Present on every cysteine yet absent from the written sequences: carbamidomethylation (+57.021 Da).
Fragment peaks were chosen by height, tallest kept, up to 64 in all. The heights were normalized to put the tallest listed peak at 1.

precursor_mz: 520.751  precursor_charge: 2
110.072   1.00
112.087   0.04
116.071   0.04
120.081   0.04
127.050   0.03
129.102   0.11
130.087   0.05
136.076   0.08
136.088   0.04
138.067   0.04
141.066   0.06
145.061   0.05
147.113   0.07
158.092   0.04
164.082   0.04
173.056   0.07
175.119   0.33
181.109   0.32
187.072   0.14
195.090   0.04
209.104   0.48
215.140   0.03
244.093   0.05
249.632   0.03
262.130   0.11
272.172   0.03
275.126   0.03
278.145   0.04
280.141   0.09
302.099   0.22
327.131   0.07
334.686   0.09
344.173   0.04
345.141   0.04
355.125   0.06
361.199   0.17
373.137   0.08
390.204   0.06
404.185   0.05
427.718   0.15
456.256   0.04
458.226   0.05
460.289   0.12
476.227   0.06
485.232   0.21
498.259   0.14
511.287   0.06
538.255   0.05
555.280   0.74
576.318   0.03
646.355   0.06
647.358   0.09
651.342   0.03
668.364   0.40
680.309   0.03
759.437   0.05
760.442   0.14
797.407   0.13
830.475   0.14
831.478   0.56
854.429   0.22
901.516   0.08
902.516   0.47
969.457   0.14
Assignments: 110.072 imm. H; 112.087 imm. R-NH3; 145.061 int N[+0.9840]G-CO; 158.092 y1-NH3; 173.056 int N[+0.9840]G; 175.119 y1; 187.072 b2; 195.090 int GH; 244.093 b3; 278.145 y4^2; 302.099 int N[+0.9840]GE; 334.686 y5^2; 344.173 y2-NH3; 345.141 a4; 355.125 b4-H2O; 361.199 y2; 373.137 b4; 390.204 y6-H2O^2; 427.718 y7^2; 476.227 y8-H2O^2; 485.232 y8^2; 498.259 y3; 538.255 y4-NH3; 555.280 y4; 651.342 y5-NH3; 668.364 y5; 797.407 y6; 854.429 y7; 969.457 y8
Best candidate: AN[+0.9840]GEIGHWR - very strong, 99%
Theoretical neutral mass: 1039.4835 Da; Cleavages seen: 8 of 8; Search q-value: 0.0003; From protein: Paramyosin (100174848, B3VTP0); Species: Bombyx mori; Precursor neutral mass: 1039.487 Da; Order taken from the database: none

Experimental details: Species: Bombyx mori. Experimental condition: material: whole animal; time: pupa, day 3 post-pupation; stage: pupa. Proteolytic enzyme: trypsin. Measured on Orbitrap Exploris 480 (HCD).